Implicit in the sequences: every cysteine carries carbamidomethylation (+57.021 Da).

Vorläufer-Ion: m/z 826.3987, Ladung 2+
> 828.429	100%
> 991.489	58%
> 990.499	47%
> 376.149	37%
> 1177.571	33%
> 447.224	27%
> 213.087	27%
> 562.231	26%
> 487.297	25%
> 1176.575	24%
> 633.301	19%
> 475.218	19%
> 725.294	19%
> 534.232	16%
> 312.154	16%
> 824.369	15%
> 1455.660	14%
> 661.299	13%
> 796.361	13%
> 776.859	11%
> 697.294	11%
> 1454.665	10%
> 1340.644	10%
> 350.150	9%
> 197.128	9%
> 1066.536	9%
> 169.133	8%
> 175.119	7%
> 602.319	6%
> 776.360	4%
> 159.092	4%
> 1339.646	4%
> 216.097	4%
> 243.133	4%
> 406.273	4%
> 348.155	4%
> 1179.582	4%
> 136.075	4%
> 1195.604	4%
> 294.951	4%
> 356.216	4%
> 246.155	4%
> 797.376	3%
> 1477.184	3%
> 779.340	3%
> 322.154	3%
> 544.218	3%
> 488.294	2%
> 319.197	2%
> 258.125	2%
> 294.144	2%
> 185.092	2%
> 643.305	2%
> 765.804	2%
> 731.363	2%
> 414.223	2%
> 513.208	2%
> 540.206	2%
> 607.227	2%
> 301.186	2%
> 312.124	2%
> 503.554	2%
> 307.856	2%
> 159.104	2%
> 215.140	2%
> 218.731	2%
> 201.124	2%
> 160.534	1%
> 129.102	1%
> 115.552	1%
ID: VPDYWYPQDLQAR selected as M+1 [strong, 85%]; or VPDYWYPQ[+0.9840]DLQAR [very weak, 5%]
Mods: none; Intensity explained: 54%; Cleavages seen: 10 of 12
Peak identities (best match):
175.119  y_1
246.155  y_2
487.297  y_4
602.319  y_5
414.223  y_7++
990.499  y_8
1176.575  y_9
1339.646  y_10
1454.665  y_11
776.360  y_12++
197.128  b_2
312.154  b_3
475.218  b_4
661.299  b_5
294.144  b_3-H2O
169.133  a_2
447.224  a_4
633.301  a_5
376.149  internal PDY
562.231  internal PDYW
725.294  internal PDYWY
136.075  immonium Y
159.092  immonium W
776.859  y_12++ isotope
1177.571  y_9 isotope
1340.644  y_10 isotope
1455.660  y_11 isotope

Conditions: The sample comes from Homo sapiens. Proteins were proteolysed with trypsin. The method of fragmentation was HCD.